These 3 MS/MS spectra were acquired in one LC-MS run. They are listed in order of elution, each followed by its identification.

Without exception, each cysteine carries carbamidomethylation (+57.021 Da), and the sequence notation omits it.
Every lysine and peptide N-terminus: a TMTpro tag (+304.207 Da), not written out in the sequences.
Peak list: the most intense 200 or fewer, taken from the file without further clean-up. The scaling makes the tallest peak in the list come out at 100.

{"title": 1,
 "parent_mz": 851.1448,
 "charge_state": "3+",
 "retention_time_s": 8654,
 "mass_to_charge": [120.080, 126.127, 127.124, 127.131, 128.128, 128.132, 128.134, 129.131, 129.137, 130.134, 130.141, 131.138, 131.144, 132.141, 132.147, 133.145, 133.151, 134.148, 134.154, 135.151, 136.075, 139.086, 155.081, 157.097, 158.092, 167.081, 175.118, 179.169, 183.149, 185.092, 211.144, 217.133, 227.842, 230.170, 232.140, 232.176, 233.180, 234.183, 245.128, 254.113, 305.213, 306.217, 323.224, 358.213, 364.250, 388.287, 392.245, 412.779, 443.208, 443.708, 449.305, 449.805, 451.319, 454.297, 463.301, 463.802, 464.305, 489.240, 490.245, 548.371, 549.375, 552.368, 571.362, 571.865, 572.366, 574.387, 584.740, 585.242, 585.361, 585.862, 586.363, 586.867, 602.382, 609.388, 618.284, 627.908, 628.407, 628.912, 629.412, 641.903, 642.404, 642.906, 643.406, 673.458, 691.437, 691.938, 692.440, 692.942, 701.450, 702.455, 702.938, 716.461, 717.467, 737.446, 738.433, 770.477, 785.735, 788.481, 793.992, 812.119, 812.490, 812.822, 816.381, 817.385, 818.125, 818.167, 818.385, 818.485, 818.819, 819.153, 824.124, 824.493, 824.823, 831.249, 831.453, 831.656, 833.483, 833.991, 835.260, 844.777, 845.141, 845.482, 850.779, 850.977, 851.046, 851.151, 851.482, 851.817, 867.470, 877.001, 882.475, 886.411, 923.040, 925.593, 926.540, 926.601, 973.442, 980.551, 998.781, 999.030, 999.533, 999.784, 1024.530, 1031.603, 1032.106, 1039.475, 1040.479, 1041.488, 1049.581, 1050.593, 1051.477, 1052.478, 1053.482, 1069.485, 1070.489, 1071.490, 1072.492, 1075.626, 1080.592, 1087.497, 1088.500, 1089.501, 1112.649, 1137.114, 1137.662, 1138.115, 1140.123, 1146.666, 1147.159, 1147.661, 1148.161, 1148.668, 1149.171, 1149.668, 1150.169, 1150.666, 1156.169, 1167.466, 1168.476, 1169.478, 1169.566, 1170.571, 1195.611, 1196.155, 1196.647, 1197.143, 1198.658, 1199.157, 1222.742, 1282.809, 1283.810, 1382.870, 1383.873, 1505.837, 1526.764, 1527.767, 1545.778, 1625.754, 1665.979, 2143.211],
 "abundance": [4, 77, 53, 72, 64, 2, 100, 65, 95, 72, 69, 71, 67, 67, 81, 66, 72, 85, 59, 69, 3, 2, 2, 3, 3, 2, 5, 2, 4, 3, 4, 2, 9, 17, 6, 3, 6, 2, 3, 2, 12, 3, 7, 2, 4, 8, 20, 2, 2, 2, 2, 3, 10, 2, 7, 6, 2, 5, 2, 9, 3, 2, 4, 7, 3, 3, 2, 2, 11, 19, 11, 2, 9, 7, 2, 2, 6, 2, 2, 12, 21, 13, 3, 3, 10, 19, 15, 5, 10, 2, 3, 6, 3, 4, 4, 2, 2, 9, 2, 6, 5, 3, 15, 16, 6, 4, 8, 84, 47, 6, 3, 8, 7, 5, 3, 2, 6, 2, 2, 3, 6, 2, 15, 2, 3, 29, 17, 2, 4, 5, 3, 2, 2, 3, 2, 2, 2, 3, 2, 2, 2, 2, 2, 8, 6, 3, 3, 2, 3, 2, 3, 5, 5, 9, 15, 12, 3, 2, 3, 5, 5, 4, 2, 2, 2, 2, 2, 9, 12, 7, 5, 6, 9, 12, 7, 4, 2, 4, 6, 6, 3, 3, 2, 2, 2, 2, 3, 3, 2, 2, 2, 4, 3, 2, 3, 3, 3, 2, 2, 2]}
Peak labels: 451.319 (y(1) +K) | 552.368 (y(2) +T) | 609.388 (y(3) +G) | 738.433 (y(4) +E) | 867.470 (y(5) +E) | 980.551 (y(6) +L) | 882.475 (y(10) 2+) | 1080.592 (y(14) 2+) | 392.245 (b(1) +S) | 602.382 (b(3) +PL) | 701.450 (b(4) +V) | 788.481 (b(5) +S) | 702.938 (b(8) 2+ +PSK) | 1049.581 (y(7)-H3PO4) | 833.483 (y(10)-H3PO4 2+) | 877.001 (y(11)-H3PO4 2+) | 926.540 (y(12)-H3PO4 2+) | 1031.603 (y(14)-H3PO4 2+) | 770.477 (b(5)-H2O) | 737.446 (b(9)-H3PO4 2+) | 793.992 (b(10)-H3PO4 2+) | 923.040 (b(12)-H3PO4 2+) | 364.250 (a(1)) | 574.387 (a(3)) | 673.458 (a(4)) | 818.485 (prec-H3PO4 3+) | 845.141 (prec-H2O 3+) | 305.213 (tag ion) | 126.127 (tag reporter) | 127.124 (tag reporter) | 127.131 (tag reporter) | 128.128 (tag reporter) | 128.132 (tag reporter) | 128.134 (tag reporter) | 129.131 (tag reporter) | 129.137 (tag reporter) | 130.134 (tag reporter) | 130.141 (tag reporter) | 131.138 (tag reporter) | 131.144 (tag reporter) | 132.141 (tag reporter) | 132.147 (tag reporter) | 133.145 (tag reporter) | 133.151 (tag reporter) | 134.148 (tag reporter) | 134.154 (tag reporter) | 135.151 (tag reporter) | 306.217 (tag ion M+1) | 702.455 (b(4) M+1) | 818.819 (prec-H3PO4 3+ M+1) | 819.153 (prec-H3PO4 3+ M+2) | 833.991 (y(10)-H3PO4 2+ M+1) | 845.482 (prec-H2O 3+ M+1) | 1032.106 (y(14)-H3PO4 2+ M+1) | 1050.593 (y(7)-H3PO4 M+1)
Ranked matches:
1. SPLVSPSKS[+79.9663]LEEGTK, probable, 95%
2. SPLVSPS[+79.9663]KSLEEGTK, outside chance, 5%
PTMs: phosphorylation on S9 | Molecular formula: C91[13C]21H191N20[15N]6O37P | Share of listed intensity explained: 69% | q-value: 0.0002 | Organism: Homo sapiens | Order not fixed by the main ion series: P2-L3, P6-K8

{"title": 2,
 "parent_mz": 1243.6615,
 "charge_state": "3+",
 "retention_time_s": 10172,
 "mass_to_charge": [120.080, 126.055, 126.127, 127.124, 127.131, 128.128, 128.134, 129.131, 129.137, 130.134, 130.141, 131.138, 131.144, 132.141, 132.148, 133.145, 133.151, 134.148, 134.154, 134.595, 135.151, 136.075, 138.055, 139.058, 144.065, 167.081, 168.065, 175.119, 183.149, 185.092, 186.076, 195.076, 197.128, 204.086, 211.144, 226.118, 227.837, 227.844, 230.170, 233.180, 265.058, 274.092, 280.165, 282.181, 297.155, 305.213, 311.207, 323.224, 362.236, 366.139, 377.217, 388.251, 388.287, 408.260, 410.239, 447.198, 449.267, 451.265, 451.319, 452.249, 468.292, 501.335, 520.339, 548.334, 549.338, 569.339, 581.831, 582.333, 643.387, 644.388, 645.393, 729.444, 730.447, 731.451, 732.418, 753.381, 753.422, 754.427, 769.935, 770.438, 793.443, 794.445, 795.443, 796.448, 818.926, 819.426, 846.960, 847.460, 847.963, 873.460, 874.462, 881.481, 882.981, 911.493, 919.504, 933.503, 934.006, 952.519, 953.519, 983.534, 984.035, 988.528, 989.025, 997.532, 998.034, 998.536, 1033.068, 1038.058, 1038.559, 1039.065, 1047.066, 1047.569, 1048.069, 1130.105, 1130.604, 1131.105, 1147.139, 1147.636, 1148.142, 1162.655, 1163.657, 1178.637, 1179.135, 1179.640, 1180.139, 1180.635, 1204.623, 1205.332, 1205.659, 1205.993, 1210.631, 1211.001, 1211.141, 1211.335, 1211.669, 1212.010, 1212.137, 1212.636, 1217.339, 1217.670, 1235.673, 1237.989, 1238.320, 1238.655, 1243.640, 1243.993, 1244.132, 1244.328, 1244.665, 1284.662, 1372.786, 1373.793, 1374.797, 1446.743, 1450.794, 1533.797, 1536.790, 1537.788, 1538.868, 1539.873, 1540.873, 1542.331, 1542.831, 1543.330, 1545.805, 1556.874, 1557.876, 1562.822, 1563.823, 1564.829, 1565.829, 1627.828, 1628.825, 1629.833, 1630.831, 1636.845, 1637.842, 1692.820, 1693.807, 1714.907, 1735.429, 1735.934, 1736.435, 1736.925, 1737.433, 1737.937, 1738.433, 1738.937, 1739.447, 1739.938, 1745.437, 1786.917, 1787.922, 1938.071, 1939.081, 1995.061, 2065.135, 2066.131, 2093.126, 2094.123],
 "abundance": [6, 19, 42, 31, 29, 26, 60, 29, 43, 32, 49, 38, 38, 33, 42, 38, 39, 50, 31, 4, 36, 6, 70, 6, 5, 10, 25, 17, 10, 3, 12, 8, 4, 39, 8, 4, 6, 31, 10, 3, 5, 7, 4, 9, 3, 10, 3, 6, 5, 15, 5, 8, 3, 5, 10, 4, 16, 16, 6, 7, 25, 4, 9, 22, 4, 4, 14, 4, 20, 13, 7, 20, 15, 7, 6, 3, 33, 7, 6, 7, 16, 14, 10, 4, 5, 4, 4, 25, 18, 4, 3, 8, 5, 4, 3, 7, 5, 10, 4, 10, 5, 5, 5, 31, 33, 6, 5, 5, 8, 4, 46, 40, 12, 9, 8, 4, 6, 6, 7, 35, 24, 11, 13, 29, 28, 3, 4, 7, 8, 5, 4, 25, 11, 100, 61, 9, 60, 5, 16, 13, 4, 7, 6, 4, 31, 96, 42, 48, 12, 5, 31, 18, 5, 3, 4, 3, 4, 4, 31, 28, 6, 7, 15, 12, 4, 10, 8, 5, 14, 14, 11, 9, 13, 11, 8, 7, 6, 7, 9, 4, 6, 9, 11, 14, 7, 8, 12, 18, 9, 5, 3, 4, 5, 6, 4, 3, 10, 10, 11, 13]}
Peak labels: 175.119 (y(1) +R) | 468.292 (y(4) +PPV) | 569.339 (y(5) +T) | 753.422 (y(7) +PS) | 377.217 (y(7) 2+) | 881.481 (y(8) +Q) | 952.519 (y(9) +A) | 1162.655 (y(11) +PL) | 581.831 (y(11) 2+) | 1372.786 (y(13) +PL) | 1636.845 (y(15) +PS[+79.9663]) | 818.926 (y(15) 2+) | 362.236 (b(1) +G) | 449.267 (b(2) +S) | 548.334 (b(3) +V) | 732.418 (b(5) +PS) | 847.460 (b(14) 2+) | 882.981 (b(15) 2+ +A) | 933.503 (b(16) 2+ +T) | 997.532 (b(17) 2+ +Q) | 2093.126 (b(18) +V) | 1047.066 (b(18) 2+) | 451.265 (y(4)-NH3) | 1538.868 (y(15)-H3PO4) | 769.935 (y(15)-H3PO4 2+) | 1938.071 (y(19)-H3PO4) | 1533.797 (y(29)-H2O 2+) | 1542.331 (y(30)-H3PO4 2+) | 988.528 (b(17)-H2O 2+) | 1038.058 (b(18)-H2O 2+) | 1038.559 (b(18)-NH3 2+) | 1130.105 (b(20)-H3PO4 2+) | 1178.637 (b(21)-H3PO4 2+) | 520.339 (a(3)) | 2065.135 (a(18)) | 1211.001 (prec-H3PO4 3+) | 1237.989 (prec-NH3 3+) | 282.181 (internal PLA) | 297.155 (internal PQA) | 410.239 (internal PQAL) | 305.213 (tag ion) | 126.127 (tag reporter) | 127.124 (tag reporter) | 127.131 (tag reporter) | 128.128 (tag reporter) | 128.134 (tag reporter) | 129.131 (tag reporter) | 129.137 (tag reporter) | 130.134 (tag reporter) | 130.141 (tag reporter) | 131.138 (tag reporter) | 131.144 (tag reporter) | 132.141 (tag reporter) | 132.148 (tag reporter) | 133.145 (tag reporter) | 133.151 (tag reporter) | 134.148 (tag reporter) | 134.154 (tag reporter) | 135.151 (tag reporter) | 549.338 (b(3) M+1) | 582.333 (y(11) 2+ M+1) | 754.427 (y(7) M+1) | 770.438 (y(15)-H3PO4 2+ M+1) | 819.426 (y(15) 2+ M+1) | 847.963 (b(14) 2+ M+1) | 934.006 (b(16) 2+ M+1) | 953.519 (y(9) M+1) | 989.025 (b(17)-H2O 2+ M+1) | 998.034 (b(17) 2+ M+1) | 998.536 (b(17) 2+ M+2) | 1039.065 (b(18)-NH3 2+ M+1) | 1047.569 (b(18) 2+ M+1) | 1048.069 (b(18) 2+ M+2) | 1130.604 (b(20)-H3PO4 2+ M+1) | 1131.105 (b(20)-H3PO4 2+ M+2) | 1163.657 (y(11) M+1) | 1179.135 (b(21)-H3PO4 2+ M+1) | 1179.640 (b(21)-H3PO4 2+ M+2) | 1180.139 (b(21)-H3PO4 2+ M+3) | 1211.335 (prec-H3PO4 3+ M+1) | 1211.669 (prec-H3PO4 3+ M+2) | 1212.010 (prec-H3PO4 3+ M+3) | 1238.320 (prec-NH3 3+ M+1) | 1238.655 (prec-NH3 3+ M+2) | 1373.793 (y(13) M+1) | 1374.797 (y(13) M+2) | 1539.873 (y(15)-H3PO4 M+1) | 1540.873 (y(15)-H3PO4 M+2) | 1542.831 (y(30)-H3PO4 2+ M+1) | 1543.330 (y(30)-H3PO4 2+ M+2) | 1637.842 (y(15) M+1) | 1939.081 (y(19)-H3PO4 M+1) | 2066.131 (a(18) M+1) | 2094.123 (b(18) M+1)
Ranked matches:
1. GSVPSPSPRPQALDATQVPS[+79.9663]PLPLAQPSTPPVR, secure, 99%
PTMs: phosphorylation on S20 | Molecular formula: C156[13C]7H268N43[15N]2O52P | Share of listed intensity explained: 60% | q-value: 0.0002 | Organism: Homo sapiens | Order not fixed by the main ion series: P4-S5, P6-D14, P19-S20, P21-L22, P23-L24, P27-S28, P30-V32

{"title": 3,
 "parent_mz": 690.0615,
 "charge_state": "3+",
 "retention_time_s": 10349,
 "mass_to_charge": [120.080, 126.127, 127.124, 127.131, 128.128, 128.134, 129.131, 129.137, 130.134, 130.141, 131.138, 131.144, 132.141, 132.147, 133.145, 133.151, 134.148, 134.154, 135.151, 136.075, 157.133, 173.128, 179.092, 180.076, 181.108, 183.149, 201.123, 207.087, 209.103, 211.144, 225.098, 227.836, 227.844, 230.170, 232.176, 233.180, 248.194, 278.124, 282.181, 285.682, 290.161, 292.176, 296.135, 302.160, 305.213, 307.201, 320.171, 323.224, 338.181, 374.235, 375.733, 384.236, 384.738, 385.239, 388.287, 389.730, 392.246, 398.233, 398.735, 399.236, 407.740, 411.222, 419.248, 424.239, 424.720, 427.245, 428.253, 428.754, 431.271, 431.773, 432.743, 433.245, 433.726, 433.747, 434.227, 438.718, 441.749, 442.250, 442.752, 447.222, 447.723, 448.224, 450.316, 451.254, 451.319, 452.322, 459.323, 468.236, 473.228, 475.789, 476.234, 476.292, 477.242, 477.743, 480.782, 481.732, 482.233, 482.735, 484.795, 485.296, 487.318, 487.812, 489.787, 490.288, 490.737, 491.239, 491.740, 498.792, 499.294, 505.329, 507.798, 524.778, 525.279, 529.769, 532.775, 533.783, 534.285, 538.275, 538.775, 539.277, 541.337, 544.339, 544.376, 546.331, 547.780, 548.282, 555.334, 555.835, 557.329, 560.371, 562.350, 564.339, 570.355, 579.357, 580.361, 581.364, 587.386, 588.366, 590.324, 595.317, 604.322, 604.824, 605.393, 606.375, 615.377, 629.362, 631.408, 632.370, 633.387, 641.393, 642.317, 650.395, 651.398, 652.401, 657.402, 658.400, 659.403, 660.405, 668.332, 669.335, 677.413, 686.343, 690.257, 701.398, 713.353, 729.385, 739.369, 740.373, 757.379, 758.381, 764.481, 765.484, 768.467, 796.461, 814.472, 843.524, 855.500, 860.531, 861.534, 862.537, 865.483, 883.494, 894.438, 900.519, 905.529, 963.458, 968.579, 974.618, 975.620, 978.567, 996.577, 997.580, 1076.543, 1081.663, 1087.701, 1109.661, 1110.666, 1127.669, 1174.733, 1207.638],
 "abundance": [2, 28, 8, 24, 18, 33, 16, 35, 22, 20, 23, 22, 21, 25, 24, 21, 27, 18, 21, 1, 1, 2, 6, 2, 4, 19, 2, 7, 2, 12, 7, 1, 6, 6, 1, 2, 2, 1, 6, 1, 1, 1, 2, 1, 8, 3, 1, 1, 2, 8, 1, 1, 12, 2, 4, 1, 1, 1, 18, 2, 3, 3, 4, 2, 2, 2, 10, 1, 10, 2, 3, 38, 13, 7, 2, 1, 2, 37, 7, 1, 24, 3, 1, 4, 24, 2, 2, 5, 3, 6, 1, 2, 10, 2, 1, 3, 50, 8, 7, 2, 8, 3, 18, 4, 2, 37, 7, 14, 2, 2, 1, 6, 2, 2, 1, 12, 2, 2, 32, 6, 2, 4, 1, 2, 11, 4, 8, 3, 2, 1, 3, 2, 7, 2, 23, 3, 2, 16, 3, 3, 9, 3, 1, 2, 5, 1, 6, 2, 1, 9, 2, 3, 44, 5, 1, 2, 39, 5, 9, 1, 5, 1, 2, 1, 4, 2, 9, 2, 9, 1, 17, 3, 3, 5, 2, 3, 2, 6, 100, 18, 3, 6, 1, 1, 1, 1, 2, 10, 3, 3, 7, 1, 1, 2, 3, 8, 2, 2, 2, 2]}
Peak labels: 451.319 (y(1) +K) | 580.361 (y(2) +E) | 651.398 (y(3) +A) | 764.481 (y(4) +L) | 861.534 (y(5) +P) | 431.271 (y(5) 2+) | 974.618 (y(6) +L) | 487.812 (y(6) 2+) | 1087.701 (y(7) +L) | 1174.733 (y(8) +S) | 686.343 (b(3) +S[+79.9663]LT) | 757.379 (b(4) +A) | 894.438 (b(5) +H) | 447.723 (b(5) 2+) | 491.239 (b(6) 2+ +S) | 547.780 (b(7) 2+ +L) | 1207.638 (b(8) +L) | 604.322 (b(8) 2+) | 562.350 (y(2)-H2O) | 633.387 (y(3)-H2O) | 374.235 (y(4)-NH3 2+) | 843.524 (y(5)-H2O) | 579.357 (y(8)-NH3 2+) | 487.318 (b(2)-H3PO4) | 588.366 (b(3)-H3PO4) | 668.332 (b(3)-H2O) | 659.403 (b(4)-H3PO4) | 739.369 (b(4)-H2O) | 796.461 (b(5)-H3PO4) | 398.735 (b(5)-H3PO4 2+) | 438.718 (b(5)-H2O 2+) | 883.494 (b(6)-H3PO4) | 963.458 (b(6)-H2O) | 442.250 (b(6)-H3PO4 2+) | 482.233 (b(6)-H2O 2+) | 996.577 (b(7)-H3PO4) | 1076.543 (b(7)-H2O) | 498.792 (b(7)-H3PO4 2+) | 538.775 (b(7)-H2O 2+) | 1109.661 (b(8)-H3PO4) | 555.334 (b(8)-H3PO4 2+) | 595.317 (b(8)-H2O 2+) | 729.385 (a(4)) | 657.402 (prec-H3PO4 3+) | 173.128 (internal SL-CO) | 181.108 (internal AH-CO) | 183.149 (internal LP-CO) | 201.123 (internal SL) | 207.087 (internal HS-H2O) | 209.103 (internal AH) | 211.144 (internal LP) | 225.098 (internal HS) | 278.124 (internal AHS-H2O) | 282.181 (internal PLA) | 296.135 (internal AHS) | 320.171 (internal HSL-H2O) | 338.181 (internal HSL) | 411.222 (internal PLAE) | 305.213 (tag ion) | 126.127 (tag reporter) | 127.124 (tag reporter) | 127.131 (tag reporter) | 128.128 (tag reporter) | 128.134 (tag reporter) | 129.131 (tag reporter) | 129.137 (tag reporter) | 130.134 (tag reporter) | 130.141 (tag reporter) | 131.138 (tag reporter) | 131.144 (tag reporter) | 132.141 (tag reporter) | 132.147 (tag reporter) | 133.145 (tag reporter) | 133.151 (tag reporter) | 134.148 (tag reporter) | 134.154 (tag reporter) | 135.151 (tag reporter) | 399.236 (b(5)-H3PO4 2+ M+1) | 431.773 (y(5) 2+ M+1) | 442.752 (b(6)-H3PO4 2+ M+1) | 448.224 (b(5) 2+ M+1) | 452.322 (y(1) M+1) | 482.735 (b(6)-H2O 2+ M+1) | 491.740 (b(6) 2+ M+1) | 499.294 (b(7)-H3PO4 2+ M+1) | 539.277 (b(7)-H2O 2+ M+1) | 548.282 (b(7) 2+ M+1) | 555.835 (b(8)-H3PO4 2+ M+1) | 581.364 (y(2) M+1) | 604.824 (b(8) 2+ M+1) | 652.401 (y(3) M+1) | 660.405 (b(4)-H3PO4 M+1) | 669.335 (b(3)-H2O M+1) | 740.373 (b(4)-H2O M+1) | 758.381 (b(4) M+1) | 765.484 (y(4) M+1) | 862.537 (y(5) M+1) | 975.620 (y(6) M+1) | 997.580 (b(7)-H3PO4 M+1) | 1110.666 (b(8)-H3PO4 M+1)
Ranked matches:
1. S[+79.9663]LTAHSLLPLAEK, secure, 99%
PTMs: phosphorylation on S1 | Molecular formula: C78[13C]14H157N18[15N]4O28P | Share of listed intensity explained: 77% | Organism: Homo sapiens | Order not fixed by the main ion series: S1-T3

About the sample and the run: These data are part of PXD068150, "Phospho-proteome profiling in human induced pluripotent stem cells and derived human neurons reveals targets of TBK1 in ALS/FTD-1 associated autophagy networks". The sample was taken from Homo sapiens. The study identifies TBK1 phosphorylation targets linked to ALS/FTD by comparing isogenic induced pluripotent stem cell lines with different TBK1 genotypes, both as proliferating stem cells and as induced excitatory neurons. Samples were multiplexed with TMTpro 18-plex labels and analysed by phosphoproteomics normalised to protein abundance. Sample details: method: TMTpro 18-plex, Orbitrap HCD MS2. Peptides were produced with trypsin as the protease. Which fragmentation method? HCD.